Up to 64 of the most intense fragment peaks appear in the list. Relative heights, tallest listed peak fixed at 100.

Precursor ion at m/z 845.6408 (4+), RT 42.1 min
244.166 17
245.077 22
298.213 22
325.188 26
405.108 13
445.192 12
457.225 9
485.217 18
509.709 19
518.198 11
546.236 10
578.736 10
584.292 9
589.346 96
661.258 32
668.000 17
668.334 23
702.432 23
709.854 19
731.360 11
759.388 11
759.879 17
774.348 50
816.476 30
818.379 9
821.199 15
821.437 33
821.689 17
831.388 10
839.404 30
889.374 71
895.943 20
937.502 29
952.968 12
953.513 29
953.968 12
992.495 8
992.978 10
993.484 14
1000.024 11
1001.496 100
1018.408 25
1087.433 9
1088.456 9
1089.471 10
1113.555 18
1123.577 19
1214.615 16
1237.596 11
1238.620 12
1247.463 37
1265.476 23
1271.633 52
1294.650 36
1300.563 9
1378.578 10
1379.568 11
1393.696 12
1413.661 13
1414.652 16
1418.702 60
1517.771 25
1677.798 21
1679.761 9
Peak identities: int. ED = 245.077, int. LPN = 325.188, int. C[Carbamidomethyl]ED = 405.108, b7^2+ = 445.192, int. PNIC[Carbamidomethyl] = 485.217, b8^2+ = 509.709, b4 = 546.236, y5 = 589.346, b5 = 661.258, y17^3+ = 668.000, y17^3+ isotope = 668.334, y6 = 702.432, y12^2+ = 709.854, int. PNIC[Carbamidomethyl]VF = 731.360, y13^2+ = 759.388, b6 = 774.348, y7 = 816.476, y14^2+ = 839.404, b7 = 889.374, y15^2+ = 895.943, y16^2+ = 952.968, y17-18^2+ = 992.495, y17-17^2+ = 992.978, y17-17^2+ isotope = 993.484, y17^2+ = 1001.496, b8 = 1018.408, y9 = 1113.555, y10 = 1214.615, b10-18 = 1247.463, b10 = 1265.476, y11 = 1271.633, b11 = 1378.578, y12 = 1418.702, y13 = 1517.771, y14 = 1677.798
Possible identities:
1. [Carbamidomethyl]-KAC[Carbamidomethyl]EDIDEC[Carbamidomethyl]SLPNIC[Carbamidomethyl]VFGTC[Carbamidomethyl]HNLPGLFR | low, 55%
2. K[Carbamidomethyl]AC[Carbamidomethyl]EDIDEC[Carbamidomethyl]SLPNIC[Carbamidomethyl]VFGTC[Carbamidomethyl]HNLPGLFR | very low, 5%
3. KAC[Carbamidomethyl]E[Carbamidomethyl]DIDEC[Carbamidomethyl]SLPNIC[Carbamidomethyl]VFGTC[Carbamidomethyl]HNLPGLFR | very low, 5%
Neutral mass: 3378.534 Da

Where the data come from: The sample was obtained from Sus scrofa domesticus. Porcine hearts decellularized and processed to ECM hydrogel; bottom-up proteomics digestion; LC-MS/MS on Q Exactive HF. Recorded for this sample: material: decellularized heart extracellular matrix hydrogel. The digesting enzyme was trypsin. Acquired on Q Exactive HF with HCD.